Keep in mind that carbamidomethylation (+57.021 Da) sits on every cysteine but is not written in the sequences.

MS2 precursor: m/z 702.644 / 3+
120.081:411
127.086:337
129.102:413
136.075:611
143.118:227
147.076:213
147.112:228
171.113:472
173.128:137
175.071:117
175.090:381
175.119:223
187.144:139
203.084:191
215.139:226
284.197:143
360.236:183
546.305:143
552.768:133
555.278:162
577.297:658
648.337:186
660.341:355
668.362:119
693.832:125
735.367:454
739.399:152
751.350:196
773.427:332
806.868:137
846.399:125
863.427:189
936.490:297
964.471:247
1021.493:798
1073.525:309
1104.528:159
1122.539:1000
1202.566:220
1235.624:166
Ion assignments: 175.119 is y1 +R | 360.236 is y3 +GK | 546.305 is y5 +AD | 660.341 is y6 +N | 773.427 is y7 +L | 936.490 is y8 +Y | 693.832 is y12²⁺ | 751.350 is y13²⁺ +D | 175.071 is b2 +SS | 806.868 is y14-NH3²⁺ | 147.076 is a2 | 120.081 is imm(F) | 136.075 is imm(Y)
What it could be:
#1 SSGNMQDTDSFYLNADGKR (99%)
Mods: none; Explained intensity: 30%; Measured neutral mass: 2104.910 Da; Order not fixed by the main ion series: G3-Q6, T8-F11, A15-D16, G17-K18

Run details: Digestion of the proteins employed trypsin. MS/MS on Q Exactive HF, fragmentation by HCD.